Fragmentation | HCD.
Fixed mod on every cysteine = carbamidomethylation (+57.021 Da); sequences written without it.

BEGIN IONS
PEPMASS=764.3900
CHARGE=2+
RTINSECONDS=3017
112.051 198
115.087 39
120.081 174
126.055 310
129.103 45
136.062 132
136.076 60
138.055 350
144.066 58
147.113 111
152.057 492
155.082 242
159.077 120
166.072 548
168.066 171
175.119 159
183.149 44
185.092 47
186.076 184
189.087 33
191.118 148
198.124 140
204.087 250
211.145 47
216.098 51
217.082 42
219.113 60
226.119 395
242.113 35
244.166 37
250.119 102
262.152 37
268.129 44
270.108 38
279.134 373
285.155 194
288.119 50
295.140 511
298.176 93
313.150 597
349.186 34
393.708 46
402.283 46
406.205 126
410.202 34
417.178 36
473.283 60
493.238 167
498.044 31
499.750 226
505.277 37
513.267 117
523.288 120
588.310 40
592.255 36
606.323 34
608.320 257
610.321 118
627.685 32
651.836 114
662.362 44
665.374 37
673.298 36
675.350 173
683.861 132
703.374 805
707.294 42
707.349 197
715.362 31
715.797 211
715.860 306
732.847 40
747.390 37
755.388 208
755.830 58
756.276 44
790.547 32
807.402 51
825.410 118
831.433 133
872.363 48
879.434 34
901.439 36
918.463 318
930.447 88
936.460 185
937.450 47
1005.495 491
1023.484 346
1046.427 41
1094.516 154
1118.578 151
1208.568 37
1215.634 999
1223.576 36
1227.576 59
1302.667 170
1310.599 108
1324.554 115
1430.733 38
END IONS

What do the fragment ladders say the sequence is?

Charge 2+ and m/z 764.3900 put the neutral mass of the precursor at 1526.765 Da.

y series from the C-terminal end, starting value H2O + H+ (19.018):
y1 175.119: +156.101 = R
y2 262.152: +87.033 = S
y3 349.186: +87.034 = S
y4 406.205: +57.019 = G
y5 493.238: +87.033 = S
y6 606.323: +113.085 = L/I
y7 703.374: +97.051 = P
y8 831.433: +128.059 = Q
y9 918.463: +87.030 = S
y10 1005.495: +87.032 = S
y11 1118.578: +113.083 = L/I
y12 1215.634: +97.056 = P
y13 1302.667: +87.033 = S
y(n) 1430.733: +128.066 = tentatively Q, or A + G, order unknown
From the end of the y ladder to the whole peptide (MH+): 97.04 = P

b ions in order from the N-terminus, measured from a proton (1.007):
b2 155.082: +154.075 = tentatively G + P, order unknown
b3 226.119: +71.037 = A
b4 313.150: +87.031 = S
b5 410.202: +97.052 = P
b6 523.288: +113.086 = L/I
b7 610.321: +87.033 = S
b9 825.410: +215.089 = tentatively N + T, or Q + S, order unknown

Joining the ladders at b 155.082 and y 1430.733: 57.04 = G

The matching peptide is PGASPLSSQPLSGSSR; 1526.769 Da is its calculated mass. The mass differences alone cannot distinguish L from I.

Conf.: 0.99
Assignments: 155.082 -> b2 | 159.077 -> int AS | 175.119 -> y1 | 183.149 -> int PL-CO | 185.092 -> int SP | 198.124 -> a3 | 211.145 -> int PL | 216.098 -> int SQ | 226.119 -> b3 | 262.152 -> y2 | 285.155 -> a4 | 295.140 -> b4-H2O | 298.176 -> int SPL | 313.150 -> b4 | 349.186 -> y3 | 406.205 -> y4 | 410.202 -> b5 | 493.238 -> y5 | 505.277 -> b6-H2O | 513.267 -> int PLSSQ | 523.288 -> b6 | 588.310 -> y6-H2O | 606.323 -> y6 | 608.320 -> y12²⁺ | 610.321 -> b7 | 651.836 -> y13²⁺ | 703.374 -> y7 | 707.349 -> y15-NH3²⁺ | 715.860 -> y15²⁺ | 755.388 -> precursor-H2O²⁺ | 807.402 -> b9-H2O | 825.410 -> b9 | 831.433 -> y8 | 901.439 -> y9-NH3 | 918.463 -> y9 | 1005.495 -> y10 | 1118.578 -> y11 | 1215.634 -> y12 | 1302.667 -> y13 | 1430.733 -> y15